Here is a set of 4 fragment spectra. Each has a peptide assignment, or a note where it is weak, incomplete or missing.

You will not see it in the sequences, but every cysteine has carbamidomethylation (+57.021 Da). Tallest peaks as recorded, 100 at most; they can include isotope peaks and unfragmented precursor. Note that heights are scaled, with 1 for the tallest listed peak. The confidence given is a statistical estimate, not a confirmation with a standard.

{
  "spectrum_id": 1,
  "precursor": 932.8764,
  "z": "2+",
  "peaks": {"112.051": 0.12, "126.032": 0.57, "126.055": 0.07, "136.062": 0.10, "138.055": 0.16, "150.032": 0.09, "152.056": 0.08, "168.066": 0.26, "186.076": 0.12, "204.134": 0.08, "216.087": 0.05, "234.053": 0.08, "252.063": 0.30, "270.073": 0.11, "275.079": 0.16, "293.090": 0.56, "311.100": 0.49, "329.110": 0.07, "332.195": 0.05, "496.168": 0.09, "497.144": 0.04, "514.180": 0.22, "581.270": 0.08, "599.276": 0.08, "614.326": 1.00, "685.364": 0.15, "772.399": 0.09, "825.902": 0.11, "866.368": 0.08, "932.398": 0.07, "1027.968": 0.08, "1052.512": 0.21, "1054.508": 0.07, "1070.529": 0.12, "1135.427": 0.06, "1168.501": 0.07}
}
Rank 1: S(+79.97)ASGNTVTS(+79.97)QSAPGQQGK (35%) or S(+79.97)ASGNTVT(+79.97)SQSAPGQQGK (20%) or SAS(+79.97)GNTVTS(+79.97)QSAPGQQGK (15%) or SAS(+79.97)GNTVT(+79.97)SQSAPGQQGK (10%) or none of these (20%)
The doubt is over which residue is modified.
Identified fragments under the best match:
  614.326 y6
  685.364 y7
  1070.529 y11-H3PO4
  772.399 y8
  204.134 y2
  599.276 b7-H3PO4
  1168.501 y11
  332.195 y3
  497.144 b5

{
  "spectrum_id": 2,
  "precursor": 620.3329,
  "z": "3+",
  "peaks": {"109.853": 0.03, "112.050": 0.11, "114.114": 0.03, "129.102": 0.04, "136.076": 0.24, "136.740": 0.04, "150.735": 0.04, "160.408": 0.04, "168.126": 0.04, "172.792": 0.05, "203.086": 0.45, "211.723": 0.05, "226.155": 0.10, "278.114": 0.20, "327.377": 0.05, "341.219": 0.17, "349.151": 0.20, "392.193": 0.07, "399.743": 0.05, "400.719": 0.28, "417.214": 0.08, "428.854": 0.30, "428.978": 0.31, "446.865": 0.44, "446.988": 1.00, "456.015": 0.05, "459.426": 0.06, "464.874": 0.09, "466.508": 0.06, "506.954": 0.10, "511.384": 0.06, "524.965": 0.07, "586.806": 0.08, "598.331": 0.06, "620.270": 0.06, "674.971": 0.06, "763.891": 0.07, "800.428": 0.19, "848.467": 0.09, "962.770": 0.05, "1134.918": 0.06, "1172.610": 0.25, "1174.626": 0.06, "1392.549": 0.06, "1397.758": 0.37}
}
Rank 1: YNAIPKPFGAPAYQPPK (90%)
Identified fragments:
  1397.758 y13
  400.719 y7²⁺
  1172.610 y11
  136.076 Y immonium
  349.151 b3
  278.114 b2
  800.428 y7
  341.219 y3
  226.155 y2-H2O
  848.467 y16²⁺
  586.806 y11²⁺
  598.331 internal PKPFGA
  129.102 y1-H2O

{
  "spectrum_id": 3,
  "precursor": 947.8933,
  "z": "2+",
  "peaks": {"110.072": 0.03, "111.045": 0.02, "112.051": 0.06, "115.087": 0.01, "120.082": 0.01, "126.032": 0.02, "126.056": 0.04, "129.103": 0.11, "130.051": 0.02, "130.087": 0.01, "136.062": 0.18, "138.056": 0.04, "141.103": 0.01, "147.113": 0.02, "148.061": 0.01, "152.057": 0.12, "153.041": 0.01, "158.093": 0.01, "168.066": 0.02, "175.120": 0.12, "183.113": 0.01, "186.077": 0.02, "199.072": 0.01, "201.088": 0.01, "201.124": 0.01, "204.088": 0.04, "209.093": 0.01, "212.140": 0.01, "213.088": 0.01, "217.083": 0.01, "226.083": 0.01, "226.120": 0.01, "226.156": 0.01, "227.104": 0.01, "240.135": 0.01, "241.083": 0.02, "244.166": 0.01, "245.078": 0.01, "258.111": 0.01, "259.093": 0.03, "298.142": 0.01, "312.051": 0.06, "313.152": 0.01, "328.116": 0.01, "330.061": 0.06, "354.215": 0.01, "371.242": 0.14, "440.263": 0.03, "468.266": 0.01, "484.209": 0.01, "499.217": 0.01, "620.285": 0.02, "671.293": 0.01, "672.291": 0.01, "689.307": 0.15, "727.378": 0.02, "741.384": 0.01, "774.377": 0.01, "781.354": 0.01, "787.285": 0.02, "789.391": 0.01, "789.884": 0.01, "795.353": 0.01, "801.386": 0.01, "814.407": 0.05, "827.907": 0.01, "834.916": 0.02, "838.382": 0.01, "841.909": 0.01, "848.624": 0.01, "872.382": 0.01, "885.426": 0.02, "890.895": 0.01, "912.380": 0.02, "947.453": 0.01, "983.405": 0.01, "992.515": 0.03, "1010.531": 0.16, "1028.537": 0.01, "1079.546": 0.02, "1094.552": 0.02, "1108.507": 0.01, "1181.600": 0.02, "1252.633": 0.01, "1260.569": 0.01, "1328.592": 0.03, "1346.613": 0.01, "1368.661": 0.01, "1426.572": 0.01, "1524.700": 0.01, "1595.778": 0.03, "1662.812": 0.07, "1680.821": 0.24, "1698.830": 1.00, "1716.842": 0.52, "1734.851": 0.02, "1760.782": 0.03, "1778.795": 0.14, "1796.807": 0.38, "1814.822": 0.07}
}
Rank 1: MSSGTRS(+79.97)PVSGTES(+79.97)PVR (85%) or none of these (15%)
Organism: Exaiptasia diaphana
Identified fragments:
  1010.531 y10-H3PO4
  689.307 b7-H3PO4
  371.242 y3
  175.120 y1
  814.407 y8-H3PO4
  440.263 y4-H3PO4
  727.378 y7-H3PO4
  620.285 b6
  912.380 y8
  885.426 b9-H3PO4
  787.285 b7
  1426.572 b14-H3PO4
  1108.507 y10
  983.405 b9
  158.093 y1-NH3
  354.215 y3-NH3

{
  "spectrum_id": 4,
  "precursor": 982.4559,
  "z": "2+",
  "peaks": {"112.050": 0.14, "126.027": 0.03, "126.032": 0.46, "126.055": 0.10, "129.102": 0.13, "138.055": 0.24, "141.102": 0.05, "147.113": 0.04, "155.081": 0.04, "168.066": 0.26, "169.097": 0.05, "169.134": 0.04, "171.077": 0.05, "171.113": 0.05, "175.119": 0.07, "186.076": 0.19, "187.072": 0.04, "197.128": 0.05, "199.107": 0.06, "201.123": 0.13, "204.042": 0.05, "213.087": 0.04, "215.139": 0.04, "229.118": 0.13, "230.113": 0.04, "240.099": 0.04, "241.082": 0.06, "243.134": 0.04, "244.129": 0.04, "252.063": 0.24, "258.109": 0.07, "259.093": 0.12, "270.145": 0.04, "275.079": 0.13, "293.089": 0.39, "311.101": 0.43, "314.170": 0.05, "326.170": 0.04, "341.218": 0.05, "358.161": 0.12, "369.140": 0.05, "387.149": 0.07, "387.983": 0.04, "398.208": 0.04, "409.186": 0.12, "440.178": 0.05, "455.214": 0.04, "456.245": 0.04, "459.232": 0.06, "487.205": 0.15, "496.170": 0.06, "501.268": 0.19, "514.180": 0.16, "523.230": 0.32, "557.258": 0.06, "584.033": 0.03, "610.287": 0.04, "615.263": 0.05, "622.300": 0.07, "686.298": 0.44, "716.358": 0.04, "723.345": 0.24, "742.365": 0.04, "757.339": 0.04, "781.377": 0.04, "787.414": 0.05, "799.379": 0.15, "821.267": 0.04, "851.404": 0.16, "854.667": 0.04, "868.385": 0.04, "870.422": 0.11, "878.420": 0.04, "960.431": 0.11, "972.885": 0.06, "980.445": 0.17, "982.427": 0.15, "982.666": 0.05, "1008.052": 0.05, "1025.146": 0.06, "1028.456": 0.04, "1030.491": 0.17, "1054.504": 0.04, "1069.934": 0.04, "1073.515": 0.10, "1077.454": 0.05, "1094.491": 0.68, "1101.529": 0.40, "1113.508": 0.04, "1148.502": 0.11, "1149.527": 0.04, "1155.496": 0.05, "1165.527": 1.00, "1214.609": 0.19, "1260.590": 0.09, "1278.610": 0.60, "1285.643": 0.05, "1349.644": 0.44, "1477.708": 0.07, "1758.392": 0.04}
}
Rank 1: DLEEQALANEQTVNSM(+15.99)R (99%)
Identified fragments:
  1165.527 y10
  1094.491 y9
  1278.610 y11
  686.298 b6
  1349.644 y12
  1101.529 y10-CH4SO
  523.230 y4
  723.345 y6
  1214.609 y11-CH4SO
  1030.491 y9-CH4SO
  980.445 y8
  851.404 y7
  799.379 b7
  487.205 b4
  201.123 a2
  229.118 b2
  259.093 internal EE
  358.161 b3
  409.186 y3
  1148.502 y10-NH3
  870.422 b8
  1260.590 y11-H2O
  175.119 y1
  622.300 y5
  387.149 internal EEQ
  258.109 internal EQ
  1477.708 y13
  459.232 y4-CH4SO
  241.082 internal EE-H2O
  369.140 internal EEQ-H2O
  1285.643 y12-CH4SO
  615.263 b5
  1077.454 y9-NH3
  787.414 y7-CH4SO
  781.377 b7-H2O
  240.099 internal EQ-H2O
  215.139 internal LE-CO
  1113.508 b10
  243.134 internal LE
  230.113 internal QT

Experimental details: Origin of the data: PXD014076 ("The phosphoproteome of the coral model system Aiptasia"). Species sampled: Exaiptasia diaphana. Proteins were subjected to digestion with trypsin. Where isotope peaks gave a fragment's charge, it was converted to its singly charged m/z.